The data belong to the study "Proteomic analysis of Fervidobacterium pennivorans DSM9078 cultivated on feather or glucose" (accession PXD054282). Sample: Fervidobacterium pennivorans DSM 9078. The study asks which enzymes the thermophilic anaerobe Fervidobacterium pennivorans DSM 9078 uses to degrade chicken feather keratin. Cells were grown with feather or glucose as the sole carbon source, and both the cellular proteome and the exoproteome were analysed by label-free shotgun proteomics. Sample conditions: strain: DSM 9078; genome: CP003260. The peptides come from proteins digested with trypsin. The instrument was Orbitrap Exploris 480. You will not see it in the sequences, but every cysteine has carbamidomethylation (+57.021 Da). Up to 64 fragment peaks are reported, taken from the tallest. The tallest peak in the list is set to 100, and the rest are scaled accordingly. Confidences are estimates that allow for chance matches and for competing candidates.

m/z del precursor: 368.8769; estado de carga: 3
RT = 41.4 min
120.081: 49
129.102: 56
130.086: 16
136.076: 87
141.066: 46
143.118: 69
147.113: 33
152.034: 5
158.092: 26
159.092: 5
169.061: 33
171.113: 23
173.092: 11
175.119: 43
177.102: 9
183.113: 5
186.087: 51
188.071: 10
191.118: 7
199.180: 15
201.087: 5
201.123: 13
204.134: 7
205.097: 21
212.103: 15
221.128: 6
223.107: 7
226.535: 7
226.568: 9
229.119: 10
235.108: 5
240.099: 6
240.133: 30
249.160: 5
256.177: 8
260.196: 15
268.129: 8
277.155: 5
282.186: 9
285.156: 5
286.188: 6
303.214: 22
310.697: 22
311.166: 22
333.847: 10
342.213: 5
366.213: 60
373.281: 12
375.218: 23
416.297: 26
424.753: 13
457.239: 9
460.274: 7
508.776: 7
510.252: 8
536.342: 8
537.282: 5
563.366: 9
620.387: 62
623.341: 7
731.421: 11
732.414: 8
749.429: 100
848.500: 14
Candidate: ANAVEGFLKR, probability 0.99
Modified residues: none
Molecular formula: C49H81N15O14
Monoisotopic mass: 1103.6087 Da
Intensity explained: 60%
Bonds covered: 8 of 9
Protein: Probable butyrate kinase (buk, H9UAE2)
Location: 50-59
Neutral mass: 1103.609 Da
Ion assignments: y6 (749.429) | AV-CO internal (143.118) | y5 (620.387) | y6-H2O++ (366.213) | b2 (186.087) | imm. F (120.081) | y1 (175.119) | b2-NH3 (169.061) | a2 (158.092) | y3 (416.297) | AV internal (171.113) | y6++ (375.218) | y5++ (310.697) | y2 (303.214) | GF internal (205.097) | y7 (848.500) | VE-CO internal (201.123) | y7++ (424.753) | y6-H2O (731.421) | VE internal (229.119) | b9-NH3++ (457.239) | y4 (563.366) | GF-CO internal (177.102) | y4++ (282.186) | y8++ (460.274) | y9-NH3++ (508.776) | y2-NH3 (286.188) | b3-NH3 (240.099) | NAV internal (285.156)